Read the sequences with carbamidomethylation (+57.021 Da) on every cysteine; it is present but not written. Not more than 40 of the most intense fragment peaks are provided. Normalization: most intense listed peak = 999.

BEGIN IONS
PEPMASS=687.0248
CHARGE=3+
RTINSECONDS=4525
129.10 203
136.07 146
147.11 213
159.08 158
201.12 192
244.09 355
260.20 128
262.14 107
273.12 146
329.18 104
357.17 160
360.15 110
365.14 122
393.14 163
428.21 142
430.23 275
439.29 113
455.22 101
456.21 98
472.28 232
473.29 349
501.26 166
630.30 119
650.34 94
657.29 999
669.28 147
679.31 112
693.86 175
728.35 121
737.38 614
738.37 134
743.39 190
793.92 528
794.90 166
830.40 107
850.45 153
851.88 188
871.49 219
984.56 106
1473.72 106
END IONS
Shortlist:
1. TGNSLISSGEEIKLEAPADK (99%)
Modified residues: none | Molecular formula: C87H147N23O34 | Theoretical neutral mass: 2058.0481 Da | Mass error: +2.2 ppm | Explained intensity: 49% | Cleavages seen: 14 of 19 | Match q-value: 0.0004 | Protein match: Lysosomal alpha-glucosidase isoform X1 (gaa2, A0A8M3AXU8) | Taxon: Danio rerio | Neutral mass: 2058.053 Da | Stretches of unproven order: T1-G2, G9-E11, L14-E15, P17-A18
Interpreted peaks: 129.10 -> y1-H2O, 147.11 -> y1, 159.08 -> b2, 201.12 -> int. SL, 262.14 -> y2, 273.12 -> b3, 360.15 -> b4, 430.23 -> y4, 455.22 -> b5-H2O, 456.21 -> b5-NH3, 501.26 -> y5, 650.34 -> y12²⁺, 693.86 -> y13²⁺, 737.38 -> y14²⁺, 743.39 -> y7, 793.92 -> y15²⁺, 850.45 -> y16²⁺, 871.49 -> y8, 984.56 -> y9, 1473.72 -> y14

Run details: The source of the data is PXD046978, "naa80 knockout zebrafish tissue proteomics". Origin (species): Danio rerio. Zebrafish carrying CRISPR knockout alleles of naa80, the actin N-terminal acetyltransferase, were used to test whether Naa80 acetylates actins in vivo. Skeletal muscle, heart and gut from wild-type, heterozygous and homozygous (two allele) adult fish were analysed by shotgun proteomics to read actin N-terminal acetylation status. Conditions of this sample: material: gut; genotype: wild type. Digestion was done with trypsin. Fragmentation by HCD; spectra measured on Orbitrap Exploris 480.